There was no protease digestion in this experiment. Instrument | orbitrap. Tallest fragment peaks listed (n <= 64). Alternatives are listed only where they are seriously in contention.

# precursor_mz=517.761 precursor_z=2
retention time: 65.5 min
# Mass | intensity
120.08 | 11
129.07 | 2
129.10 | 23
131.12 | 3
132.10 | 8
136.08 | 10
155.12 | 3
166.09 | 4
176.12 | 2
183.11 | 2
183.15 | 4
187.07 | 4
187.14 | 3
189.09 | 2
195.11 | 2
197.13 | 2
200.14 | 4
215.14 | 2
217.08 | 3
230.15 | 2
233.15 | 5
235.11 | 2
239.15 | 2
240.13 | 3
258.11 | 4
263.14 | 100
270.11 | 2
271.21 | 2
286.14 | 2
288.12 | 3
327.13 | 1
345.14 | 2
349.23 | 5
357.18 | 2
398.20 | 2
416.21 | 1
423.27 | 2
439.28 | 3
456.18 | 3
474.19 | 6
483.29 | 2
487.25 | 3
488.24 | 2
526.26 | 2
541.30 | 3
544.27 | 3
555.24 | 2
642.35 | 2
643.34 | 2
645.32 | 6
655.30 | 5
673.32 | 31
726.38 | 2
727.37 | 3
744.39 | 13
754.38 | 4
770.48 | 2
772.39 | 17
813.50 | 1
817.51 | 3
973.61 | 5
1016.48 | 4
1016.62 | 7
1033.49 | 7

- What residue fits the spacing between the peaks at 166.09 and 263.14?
  They sit 97.05 apart, and that matches proline (P) (residue mass 97.05).

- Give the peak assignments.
  immonium F 120.08, int AG 129.07, y1 166.09, b2-NH3 183.11, int GE 187.07, int SE-CO 189.09, int VP 197.13, b2 200.14, int SE 217.08, int EAG 258.11, y2 263.14, int ASE-H2O 270.11, int GEV 286.14, int ASE 288.12, int SEAG 345.14, int AGEV 357.18, b4-H2O 398.20, b4 416.21, b5 487.25, b6-H2O 526.26, b6 544.27, a7 645.32, b7-H2O 655.30, b7 673.32, a8 744.39, b8-H2O 754.38, b8 772.39

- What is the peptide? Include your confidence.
  KASEAGEVPF
Confidence: 99%